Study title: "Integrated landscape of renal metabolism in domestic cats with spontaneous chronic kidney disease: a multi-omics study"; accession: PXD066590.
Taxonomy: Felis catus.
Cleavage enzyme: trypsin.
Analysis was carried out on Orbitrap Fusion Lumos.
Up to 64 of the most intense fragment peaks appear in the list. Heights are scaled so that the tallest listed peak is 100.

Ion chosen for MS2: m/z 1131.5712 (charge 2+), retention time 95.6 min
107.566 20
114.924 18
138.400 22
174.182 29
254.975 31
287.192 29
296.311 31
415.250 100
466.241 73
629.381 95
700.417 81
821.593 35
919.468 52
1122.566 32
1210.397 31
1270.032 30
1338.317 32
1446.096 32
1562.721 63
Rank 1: (+229.16)-GQLTAPAC(+57.02)SEVPLQDYQR
Match probability: 90%
Mods: a TMT 6/10/11-plex tag on the N-terminus and carbamidomethylation on C8
Molecular formula: C94[13C]4H157N26[15N]O32S
Share of listed intensity explained: 63%
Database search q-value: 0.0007
Source protein: Enoyl-[acyl-carrier-protein] reductase, mitochondrial (MECR, A0ABI8A2H0)
Position in protein: 262-279
Measured neutral mass: 2261.128 Da
Order not shown by the fragments: L3-T4, P6-V11, P12-D15, Y16-R18
Fragment ions: 415.250: b2+; 629.381: b4+; 700.417: b5+; 466.241: y3+; 1562.721: y13+; 919.468: y7+; 1122.566: precursor-H2O++; 287.192: b1+